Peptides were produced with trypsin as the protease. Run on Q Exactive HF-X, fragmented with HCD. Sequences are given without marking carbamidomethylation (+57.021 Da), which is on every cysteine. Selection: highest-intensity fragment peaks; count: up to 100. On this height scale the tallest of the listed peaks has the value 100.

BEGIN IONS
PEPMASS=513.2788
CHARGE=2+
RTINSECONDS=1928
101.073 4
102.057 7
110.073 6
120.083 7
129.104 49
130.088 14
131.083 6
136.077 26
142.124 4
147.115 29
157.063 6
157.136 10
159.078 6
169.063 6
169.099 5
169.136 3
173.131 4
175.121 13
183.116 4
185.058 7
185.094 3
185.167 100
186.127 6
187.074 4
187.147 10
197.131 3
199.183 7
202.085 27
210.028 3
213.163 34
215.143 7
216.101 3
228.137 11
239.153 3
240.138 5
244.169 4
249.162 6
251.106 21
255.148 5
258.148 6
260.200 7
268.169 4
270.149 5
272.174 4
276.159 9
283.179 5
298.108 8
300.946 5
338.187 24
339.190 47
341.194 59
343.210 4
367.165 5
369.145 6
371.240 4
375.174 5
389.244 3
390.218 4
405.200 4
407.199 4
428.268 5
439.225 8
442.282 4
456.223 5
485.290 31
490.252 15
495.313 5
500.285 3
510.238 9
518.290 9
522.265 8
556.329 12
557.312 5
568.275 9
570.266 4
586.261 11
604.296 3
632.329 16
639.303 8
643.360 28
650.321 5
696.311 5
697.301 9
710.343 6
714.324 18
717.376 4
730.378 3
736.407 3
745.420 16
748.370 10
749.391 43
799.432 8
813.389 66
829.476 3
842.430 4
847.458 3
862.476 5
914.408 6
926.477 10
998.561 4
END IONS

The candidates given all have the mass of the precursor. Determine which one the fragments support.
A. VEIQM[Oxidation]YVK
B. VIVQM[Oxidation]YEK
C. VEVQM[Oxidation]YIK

Result: B, VIVQM[Oxidation]YEK. For the b and y ions, the match counts are 2 for A, 9 for B and 3 for C.

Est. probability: 99%
Fragment annotation: 147.115 y1 +K, 276.159 y2 +E, 439.225 y3 +Y, 586.261 y4 +M[Oxidation], 714.324 y5 +Q, 813.389 y6 +V, 407.199 y6++, 926.477 y7 +I, 213.163 b2 +VI, 129.104 y1-H2O, 130.088 y1-NH3, 258.148 y2-H2O, 522.265 y4-CH4SO, 650.321 y5-CH4SO, 696.311 y5-H2O, 697.301 y5-NH3, 749.391 y6-CH4SO, 862.476 y7-CH4SO, 185.167 a2, 375.174 VQM[Oxidation] internal, 101.073 imm(Q), 102.057 imm(E), 136.077 imm(Y)